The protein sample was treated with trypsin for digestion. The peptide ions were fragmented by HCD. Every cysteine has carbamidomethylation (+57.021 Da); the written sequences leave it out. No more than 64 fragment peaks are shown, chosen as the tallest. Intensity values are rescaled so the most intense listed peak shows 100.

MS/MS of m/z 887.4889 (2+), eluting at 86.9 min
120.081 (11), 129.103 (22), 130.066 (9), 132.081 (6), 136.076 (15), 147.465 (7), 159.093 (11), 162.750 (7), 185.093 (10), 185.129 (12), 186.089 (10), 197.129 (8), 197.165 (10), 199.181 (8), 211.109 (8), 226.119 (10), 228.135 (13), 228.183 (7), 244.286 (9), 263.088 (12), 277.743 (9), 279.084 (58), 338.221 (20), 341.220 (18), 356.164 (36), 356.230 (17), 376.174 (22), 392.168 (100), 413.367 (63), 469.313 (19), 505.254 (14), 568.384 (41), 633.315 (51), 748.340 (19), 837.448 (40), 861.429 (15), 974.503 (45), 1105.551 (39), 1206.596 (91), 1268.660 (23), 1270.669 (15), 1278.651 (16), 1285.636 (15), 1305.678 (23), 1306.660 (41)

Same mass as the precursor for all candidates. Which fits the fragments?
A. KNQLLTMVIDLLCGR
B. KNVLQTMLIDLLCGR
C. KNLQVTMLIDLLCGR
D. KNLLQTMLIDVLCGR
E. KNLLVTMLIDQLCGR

Candidate E.

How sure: confident
Explained peaks: b2-NH3 (226.119), int NL (228.135), b3-H2O (338.221), int NLL (341.220), b3 (356.230), y3 (392.168), b4 (469.313), y4 (505.254), b5 (568.384), y5 (633.315), y6 (748.340), y7 (861.429), y8 (974.503), y9 (1105.551), y10 (1206.596), y11 (1305.678)